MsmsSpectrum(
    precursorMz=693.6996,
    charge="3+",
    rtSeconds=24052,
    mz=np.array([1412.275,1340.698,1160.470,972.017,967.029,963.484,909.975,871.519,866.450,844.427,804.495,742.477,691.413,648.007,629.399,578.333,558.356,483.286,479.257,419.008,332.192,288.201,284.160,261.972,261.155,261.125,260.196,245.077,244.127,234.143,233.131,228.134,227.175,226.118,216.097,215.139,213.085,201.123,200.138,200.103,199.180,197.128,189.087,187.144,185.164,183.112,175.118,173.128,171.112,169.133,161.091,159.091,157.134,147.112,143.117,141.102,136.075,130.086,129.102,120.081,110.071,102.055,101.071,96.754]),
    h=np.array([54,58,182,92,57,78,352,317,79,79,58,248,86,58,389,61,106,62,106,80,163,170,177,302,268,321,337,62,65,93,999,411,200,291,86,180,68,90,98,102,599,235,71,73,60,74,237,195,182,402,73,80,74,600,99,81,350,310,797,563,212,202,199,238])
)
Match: M[Oxidation]LSEDELRDAVLLVFANK
Match confidence: strong
Could also be: -
PTMs: oxidation on M1; Chemical formula: C91H151N23O30S; Precursor error: +2.5 ppm; Share of listed intensity explained: 41%; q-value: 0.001
Explained peaks: 233.131 a2, 129.102 y1-H2O, 147.112 y1, 120.081 imm(F), 909.975 b16 2+, 261.125 b2, 130.086 y1-NH3, 261.155 y2, 197.128 b2-CH4SO, 102.055 imm(E), 284.160 b3-CH4SO, 332.192 y3, 479.257 y4, 691.413 y6, 244.127 y2-NH3, 578.333 y5, 804.495 y7

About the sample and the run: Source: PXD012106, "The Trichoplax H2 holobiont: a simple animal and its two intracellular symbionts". Biological source: Trichoplax sp. H2. Sample details: material: whole animals. Cleavage enzyme: trypsin. Instrument = Q Exactive; fragmentation = HCD.